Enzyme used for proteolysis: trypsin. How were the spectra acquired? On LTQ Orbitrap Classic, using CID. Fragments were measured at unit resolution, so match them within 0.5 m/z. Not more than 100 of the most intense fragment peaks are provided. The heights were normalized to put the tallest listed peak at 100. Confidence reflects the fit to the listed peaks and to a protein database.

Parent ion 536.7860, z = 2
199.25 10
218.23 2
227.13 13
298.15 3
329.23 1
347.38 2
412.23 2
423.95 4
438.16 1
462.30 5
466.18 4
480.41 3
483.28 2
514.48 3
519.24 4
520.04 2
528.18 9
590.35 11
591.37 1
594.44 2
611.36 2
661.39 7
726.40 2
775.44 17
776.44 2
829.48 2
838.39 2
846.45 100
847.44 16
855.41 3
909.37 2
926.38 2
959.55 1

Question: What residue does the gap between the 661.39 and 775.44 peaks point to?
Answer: The gap is 114.05, which matches asparagine (N), residue mass 114.04.

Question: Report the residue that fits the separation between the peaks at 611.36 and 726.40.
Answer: Measured gap 115.04 versus residue mass 115.03: a match to aspartate (D).

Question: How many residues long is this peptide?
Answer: Residues: 10.

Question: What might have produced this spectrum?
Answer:
1. LIANAQDEAK | 99%

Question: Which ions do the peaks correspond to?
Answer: 218.23 -> y2; 462.30 -> y4; 590.35 -> y5; 661.39 -> y6; 775.44 -> y7; 846.45 -> y8; 423.95 -> y8^2; 480.41 -> y9^2; 227.13 -> b2; 298.15 -> b3; 483.28 -> b5; 611.36 -> b6; 726.40 -> b7; 855.41 -> b8; 329.23 -> y3-H2O; 829.48 -> y8-NH3; 466.18 -> b5-NH3; 838.39 -> b8-NH3; 199.25 -> a2; 591.37 -> y5 isotope; 776.44 -> y7 isotope; 847.44 -> y8 isotope

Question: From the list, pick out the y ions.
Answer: y2, y4, y5, y6, y7, y8 and y9.

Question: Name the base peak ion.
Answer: Identity of m/z 846.45: y8 - the last 8 residues (ANAQDEAK), charge 1+.

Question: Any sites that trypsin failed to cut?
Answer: No site was missed.